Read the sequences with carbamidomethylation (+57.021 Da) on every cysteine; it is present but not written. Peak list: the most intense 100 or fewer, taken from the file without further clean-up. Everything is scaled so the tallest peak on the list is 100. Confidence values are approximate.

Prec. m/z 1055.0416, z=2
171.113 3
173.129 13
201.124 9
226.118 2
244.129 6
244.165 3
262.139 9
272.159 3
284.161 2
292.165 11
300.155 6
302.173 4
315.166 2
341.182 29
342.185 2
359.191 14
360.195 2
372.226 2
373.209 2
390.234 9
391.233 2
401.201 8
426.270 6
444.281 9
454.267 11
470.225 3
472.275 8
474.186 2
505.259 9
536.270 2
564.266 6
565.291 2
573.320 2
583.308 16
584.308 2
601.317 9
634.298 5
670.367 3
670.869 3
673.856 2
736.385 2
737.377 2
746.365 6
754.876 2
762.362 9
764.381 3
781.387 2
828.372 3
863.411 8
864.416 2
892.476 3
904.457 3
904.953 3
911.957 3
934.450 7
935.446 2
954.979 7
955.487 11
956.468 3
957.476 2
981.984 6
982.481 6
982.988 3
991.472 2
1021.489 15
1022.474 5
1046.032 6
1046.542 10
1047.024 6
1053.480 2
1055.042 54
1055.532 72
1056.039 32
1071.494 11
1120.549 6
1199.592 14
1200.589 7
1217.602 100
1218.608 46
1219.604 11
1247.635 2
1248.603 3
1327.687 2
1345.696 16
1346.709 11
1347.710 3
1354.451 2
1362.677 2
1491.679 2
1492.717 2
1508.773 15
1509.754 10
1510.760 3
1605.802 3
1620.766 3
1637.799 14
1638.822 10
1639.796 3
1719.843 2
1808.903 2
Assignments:
262.14	y2 +DK
390.23	y3 +K
505.26	y4 +D
634.30	y5 +E
762.36	y7 +GA
863.41	y8 +T
934.45	y9 +A
1021.49	y10 +S
1120.55	y11 +V
1217.60	y12 +P
1345.70	y13 +K
1508.77	y14 +Y
754.88	y14²⁺
1637.80	y15 +E
904.46	y17²⁺ +GI
954.98	y18²⁺ +T
201.12	b2 +SL
302.17	b3 +T
359.19	b4 +G
472.28	b5 +I
601.32	b6 +E
764.38	b7 +Y
892.48	b8 +K
1719.84	b17
981.98	b19²⁺ +KD
244.13	y2-H2O
372.23	y3-H2O
373.21	y3-NH3
1199.59	y12-H2O
1327.69	y13-H2O
1620.77	y15-NH3
284.16	b3-H2O
341.18	b4-H2O
454.27	b5-H2O
583.31	b6-H2O
746.37	b7-H2O
173.13	a2
444.28	a5
573.32	a6
736.39	a7
1046.03	p-H2O²⁺
1055.04	p²⁺
171.11	internal-GI
272.16	internal-LTG
292.17	internal-YK
300.16	internal-GIE
401.20	internal-TGIE
342.19	b4-H2O+i
360.20	b4+i
584.31	b6-H2O+i
864.42	y8+i
904.95	y17²⁺+i
935.45	y9+i
955.49	y18²⁺+i
982.48	b19²⁺+i
982.99	b19²⁺+2i
1046.54	p-H2O²⁺+i
1200.59	y12-H2O+i
1218.61	y12+i
1219.60	y12+2i
1346.71	y13+i
1347.71	y13+2i
Peptide candidates:
1. SLTGIEYKPVSATGAEDKDK | 99%
Modifications: none | Chemical formula: C91H149N23O34 | Calculated mass: 2108.0637 Da | Bonds covered: 17 of 19 | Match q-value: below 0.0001 | Protein match: Bifunctional glutamate/proline--tRNA ligase (Eprs1, Q8CGC7) | Neutral mass: 2108.069 Da | Order taken from the database: S1-L2, G14-A15

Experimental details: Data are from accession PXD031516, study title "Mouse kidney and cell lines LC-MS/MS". Organism of origin: Mus musculus. Experimental condition: genotype: wild type. Digested with trypsin. The spectra were recorded with HCD fragmentation.